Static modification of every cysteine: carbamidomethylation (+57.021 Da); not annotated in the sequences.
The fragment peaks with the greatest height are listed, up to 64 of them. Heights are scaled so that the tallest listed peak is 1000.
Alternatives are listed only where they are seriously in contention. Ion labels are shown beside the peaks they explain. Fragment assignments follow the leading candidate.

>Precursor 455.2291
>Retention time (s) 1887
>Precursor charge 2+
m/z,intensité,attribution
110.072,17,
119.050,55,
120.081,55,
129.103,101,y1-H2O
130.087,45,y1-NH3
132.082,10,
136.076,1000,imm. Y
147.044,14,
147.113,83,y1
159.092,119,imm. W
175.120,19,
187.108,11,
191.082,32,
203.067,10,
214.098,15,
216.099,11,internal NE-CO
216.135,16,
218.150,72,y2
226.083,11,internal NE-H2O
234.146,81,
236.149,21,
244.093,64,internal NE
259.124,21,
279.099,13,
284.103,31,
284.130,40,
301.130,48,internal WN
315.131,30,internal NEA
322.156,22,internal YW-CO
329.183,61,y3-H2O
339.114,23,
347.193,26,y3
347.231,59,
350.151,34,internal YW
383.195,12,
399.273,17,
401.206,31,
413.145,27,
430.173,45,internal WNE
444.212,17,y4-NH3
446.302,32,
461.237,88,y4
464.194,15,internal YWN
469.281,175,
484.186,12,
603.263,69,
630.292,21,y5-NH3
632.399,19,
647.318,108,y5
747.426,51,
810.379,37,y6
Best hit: VYWNEAK (prob. 99%)
Mass error: +4.9 ppm
Intensity explained: 68%
Bond coverage: 6 of 6
Precursor neutral mass: 908.444 Da

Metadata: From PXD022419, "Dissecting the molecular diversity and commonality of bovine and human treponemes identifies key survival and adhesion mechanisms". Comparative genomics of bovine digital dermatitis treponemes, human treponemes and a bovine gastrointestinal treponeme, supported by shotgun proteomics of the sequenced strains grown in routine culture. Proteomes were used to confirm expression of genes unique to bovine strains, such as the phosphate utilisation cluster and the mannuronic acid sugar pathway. Experimental condition: material: cell pellet. Cleavage enzyme: trypsin. Which instrument? Q Exactive.